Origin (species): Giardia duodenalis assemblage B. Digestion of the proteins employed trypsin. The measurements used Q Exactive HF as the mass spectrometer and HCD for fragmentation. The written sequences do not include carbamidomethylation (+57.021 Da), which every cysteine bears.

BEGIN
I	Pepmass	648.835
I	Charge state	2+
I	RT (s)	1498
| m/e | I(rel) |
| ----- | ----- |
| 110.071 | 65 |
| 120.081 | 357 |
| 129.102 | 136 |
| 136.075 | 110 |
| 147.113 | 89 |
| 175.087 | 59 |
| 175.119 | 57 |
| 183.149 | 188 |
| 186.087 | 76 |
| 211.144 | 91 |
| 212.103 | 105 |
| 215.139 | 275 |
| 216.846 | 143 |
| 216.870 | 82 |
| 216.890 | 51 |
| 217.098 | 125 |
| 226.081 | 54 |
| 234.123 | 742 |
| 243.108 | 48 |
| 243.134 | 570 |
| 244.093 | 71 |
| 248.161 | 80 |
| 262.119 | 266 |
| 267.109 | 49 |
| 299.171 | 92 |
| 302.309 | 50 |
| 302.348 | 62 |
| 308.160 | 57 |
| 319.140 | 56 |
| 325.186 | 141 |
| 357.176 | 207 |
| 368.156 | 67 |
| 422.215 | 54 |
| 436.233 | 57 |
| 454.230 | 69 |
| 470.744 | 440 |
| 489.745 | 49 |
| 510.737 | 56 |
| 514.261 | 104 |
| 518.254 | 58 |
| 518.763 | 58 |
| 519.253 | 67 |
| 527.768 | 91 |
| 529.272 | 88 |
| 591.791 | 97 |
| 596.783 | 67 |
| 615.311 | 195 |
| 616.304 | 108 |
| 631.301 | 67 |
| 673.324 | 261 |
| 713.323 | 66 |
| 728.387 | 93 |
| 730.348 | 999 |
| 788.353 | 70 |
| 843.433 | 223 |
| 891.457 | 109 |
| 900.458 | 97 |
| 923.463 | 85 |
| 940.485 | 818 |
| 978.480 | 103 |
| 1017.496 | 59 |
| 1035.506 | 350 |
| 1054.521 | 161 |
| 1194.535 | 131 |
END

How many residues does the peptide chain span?
It contains 14 residues.

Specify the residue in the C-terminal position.
K = lysine.

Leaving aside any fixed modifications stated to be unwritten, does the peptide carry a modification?
Negative.

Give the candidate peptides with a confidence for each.
LENPLGGSGGNGPK
Estimated probability: 90%

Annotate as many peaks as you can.
147.113 is y1 | 529.272 is y6 | 616.304 is y7 | 673.324 is y8 | 730.348 is y9 | 843.433 is y10 | 422.215 is y10²⁺ | 940.485 is y11 | 470.744 is y11²⁺ | 1054.521 is y12 | 527.768 is y12²⁺ | 243.134 is b2 | 357.176 is b3 | 454.230 is b4 | 129.102 is y1-H2O | 713.323 is y9-NH3 | 923.463 is y11-NH3 | 518.763 is y12-H2O²⁺ | 519.253 is y12-NH3²⁺ | 215.139 is a2 | 183.149 is internal-PL-CO | 211.144 is internal-PL | 212.103 is internal-NP | 226.081 is internal-EN-H2O | 244.093 is internal-EN | 325.186 is internal-NPL

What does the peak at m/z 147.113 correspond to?
The ion observed at m/z 147.113 is y1. It represents the last residue (K), charge 1+.

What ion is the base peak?
m/z 730.348: y9, the last 9 residues (GGSGGNGPK), charge 1+.

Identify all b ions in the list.
b2, b3 and b4.

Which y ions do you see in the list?
y1, y6, y7, y8, y9, y10, y11 and y12.